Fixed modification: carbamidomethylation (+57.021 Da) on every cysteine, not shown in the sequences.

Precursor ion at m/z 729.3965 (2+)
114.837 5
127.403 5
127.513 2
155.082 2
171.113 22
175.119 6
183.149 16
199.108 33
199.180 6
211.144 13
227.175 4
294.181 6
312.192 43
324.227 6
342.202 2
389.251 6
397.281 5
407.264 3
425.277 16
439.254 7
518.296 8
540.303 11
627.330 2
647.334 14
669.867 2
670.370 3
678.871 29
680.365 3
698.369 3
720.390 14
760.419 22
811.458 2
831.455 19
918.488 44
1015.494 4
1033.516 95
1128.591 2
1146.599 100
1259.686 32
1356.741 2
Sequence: TPILDSALEETLR
Confidence: confident, 99%
Other possibilities: none found
Modified residues: none; Formula: C63H108N16O23; Mass error: +0.8 ppm; Backbone bonds with an ion: 11 of 12; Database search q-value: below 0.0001; Neutral mass: 1456.778 Da; Order taken from the database: T11-L12
Annotated peaks:
171.113	a2
175.119	y1
183.149	int PI-CO
199.108	b2
199.180	int IL-CO
211.144	int PI
227.175	int IL
294.181	b3-H2O
312.192	b3
324.227	int PIL
342.202	int ILD
389.251	y3
397.281	a4
407.264	b4-H2O
425.277	b4
439.254	int PILD
518.296	y4
540.303	b5
627.330	b6
647.334	y5
669.867	y12-H2O^2
670.370	y12-H2O^2 isotope
678.871	y12^2
680.365	b7-H2O
698.369	b7
720.390	parent-H2O^2
760.419	y6
811.458	b8
831.455	y7
918.488	y8
1033.516	y9
1128.591	y10-H2O
1146.599	y10
1259.686	y11
1356.741	y12

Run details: The biological source of the sample is Scophthalmus maximus. Proteins were digested with trypsin. The spectra come from Q Exactive HF, and fragmentation was by HCD.